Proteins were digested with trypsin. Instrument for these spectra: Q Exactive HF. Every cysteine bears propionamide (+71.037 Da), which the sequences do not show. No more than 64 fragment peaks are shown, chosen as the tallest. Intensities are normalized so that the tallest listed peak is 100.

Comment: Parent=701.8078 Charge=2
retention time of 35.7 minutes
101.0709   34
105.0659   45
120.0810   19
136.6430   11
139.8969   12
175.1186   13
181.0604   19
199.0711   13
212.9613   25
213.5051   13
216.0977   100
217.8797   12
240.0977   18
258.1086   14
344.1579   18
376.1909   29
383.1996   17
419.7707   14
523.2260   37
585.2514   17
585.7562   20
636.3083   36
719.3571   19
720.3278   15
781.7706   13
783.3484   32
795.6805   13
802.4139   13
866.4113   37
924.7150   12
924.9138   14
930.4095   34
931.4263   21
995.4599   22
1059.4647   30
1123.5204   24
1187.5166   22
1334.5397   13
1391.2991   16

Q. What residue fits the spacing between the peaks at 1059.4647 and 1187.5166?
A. A residue mass of 128.0586, that of glutamine (Q), matches the observed gap of 128.0519.

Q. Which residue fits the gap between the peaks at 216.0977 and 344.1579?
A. A residue mass of 128.0586, that of glutamine (Q), matches the observed gap of 128.0602.

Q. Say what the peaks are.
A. {"Q immonium": 101.07, "F immonium": 120.08, "y1": 175.12, "b2-NH3": 199.07, "b2": 216.10, "internal QE-H2O": 240.10, "internal QE": 258.11, "b3": 344.16, "y3": 376.19, "y4": 523.23, "y9-H2O^2+": 585.25, "y9-NH3^2+": 585.76, "y5": 636.31, "y6": 783.35, "y7-CH4SO": 866.41, "y7": 930.41, "y8-CH4SO": 995.46, "y8": 1059.46, "y9-CH4SO": 1123.52, "y9": 1187.52}

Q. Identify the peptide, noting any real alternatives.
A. SQQEFM(+15.99)LM(+15.99)NSR
Estimated confidence: 99%

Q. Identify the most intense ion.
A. The peak at m/z 216.0977 is the ion b2, which here means the first 2 residues (SQ), charge 1+.

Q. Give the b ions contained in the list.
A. b2 and b3.